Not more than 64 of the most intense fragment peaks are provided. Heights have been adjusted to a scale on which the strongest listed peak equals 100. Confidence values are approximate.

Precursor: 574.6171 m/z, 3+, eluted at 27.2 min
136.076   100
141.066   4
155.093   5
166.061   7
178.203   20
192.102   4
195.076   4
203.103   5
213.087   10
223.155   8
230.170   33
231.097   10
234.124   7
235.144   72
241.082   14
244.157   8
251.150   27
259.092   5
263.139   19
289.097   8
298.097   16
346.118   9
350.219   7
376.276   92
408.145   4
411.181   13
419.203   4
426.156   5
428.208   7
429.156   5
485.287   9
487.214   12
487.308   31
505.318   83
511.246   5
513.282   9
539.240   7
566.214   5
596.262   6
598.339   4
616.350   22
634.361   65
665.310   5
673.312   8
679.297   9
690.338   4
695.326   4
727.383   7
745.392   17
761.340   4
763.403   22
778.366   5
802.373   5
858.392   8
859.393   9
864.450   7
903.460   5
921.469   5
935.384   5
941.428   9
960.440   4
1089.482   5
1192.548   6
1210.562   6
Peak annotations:
376.276: y1
505.318: y2
634.361: y3
763.403: y4
864.450: y5
921.469: y6
263.139: b2
513.282: b4
673.312: b5
858.392: b7
487.308: y2-H2O
244.157: y2-H2O^2
616.350: y3-H2O
745.392: y4-H2O
903.460: y6-H2O
941.428: b8-H2O
235.144: a2
485.287: a4
203.103: int. TE-CO
213.087: int. TE-H2O
223.155: int. LH-CO
231.097: int. TE
241.082: int. EE-H2O
251.150: int. LH
259.092: int. EE
289.097: int. C[+57.0215]Q
298.097: int. HC[+57.0215]
346.118: int. C[+57.0215]QG
350.219: int. VLH
411.181: int. LHC[+57.0215]
426.156: int. HC[+57.0215]Q
539.240: int. LHC[+57.0215]Q
136.076: Imm-Y
230.170: tag ion
Putative peptide: YVLHC[+57.0215]QGTEEEK[+229.1629] (99%)
Modifications: carbamidomethylation on C5 and a TMT 6/10/11-plex tag on K12; Molecular formula: C71[13C]4H117N18[15N]O25S; Monoisotopic mass: 1720.8293 Da; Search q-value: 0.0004; Protein's organism: Mus musculus; Stretches of unproven order: Y1-V2, L3-H4

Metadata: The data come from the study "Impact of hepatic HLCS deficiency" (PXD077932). Organism(s): Mus musculus. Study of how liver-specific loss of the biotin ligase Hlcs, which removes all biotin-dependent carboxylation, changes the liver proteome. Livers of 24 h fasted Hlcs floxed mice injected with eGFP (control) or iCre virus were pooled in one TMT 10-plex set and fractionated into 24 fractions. Conditions of this sample: run type: fraction series; material: liver; genotype: Hlcs floxed; time: 24 h fasted; tmt mix: eGFP-injected control and iCre-injected Hlcs liver knockout; fraction: 8. The digest was prepared with trypsin. Note that the data were acquired on Orbitrap Fusion Lumos with HCD fragmentation.